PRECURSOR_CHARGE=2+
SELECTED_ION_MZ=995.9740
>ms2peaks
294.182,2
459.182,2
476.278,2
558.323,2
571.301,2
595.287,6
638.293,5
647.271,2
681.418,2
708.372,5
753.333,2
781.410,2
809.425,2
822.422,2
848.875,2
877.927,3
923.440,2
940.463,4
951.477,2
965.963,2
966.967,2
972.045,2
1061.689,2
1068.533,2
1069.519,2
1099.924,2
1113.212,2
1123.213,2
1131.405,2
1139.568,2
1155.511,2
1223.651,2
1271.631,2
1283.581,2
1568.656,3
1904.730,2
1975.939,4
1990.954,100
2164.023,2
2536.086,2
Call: KFC[+57.0215]TTGIDGAMTIWDFK
Confidence: 90%
Other possibilities: n/a
Mods: carbamidomethylation on C3 | Calculated monoisotopic mass: 1989.9329 Da | Precursor mass error: +0.3 ppm | From protein: Actin-related protein 2/3 complex subunit 1A (ARPC1A, Q92747) | Species: Homo sapiens
Fragment ions: y2 294.182; y4 595.287; y5 708.372; y6 809.425; y7 940.463; y9 1068.533; b5 638.293; b8 923.440; b12 1283.581; precursor 1990.954

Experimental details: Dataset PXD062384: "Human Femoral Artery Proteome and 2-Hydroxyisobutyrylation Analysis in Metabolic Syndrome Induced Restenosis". The material is from Homo sapiens. Digested with trypsin. Run on timsTOF Pro. These are deconvoluted peaks, so an ion of higher charge, the precursor included, can appear at its 1+ m/z.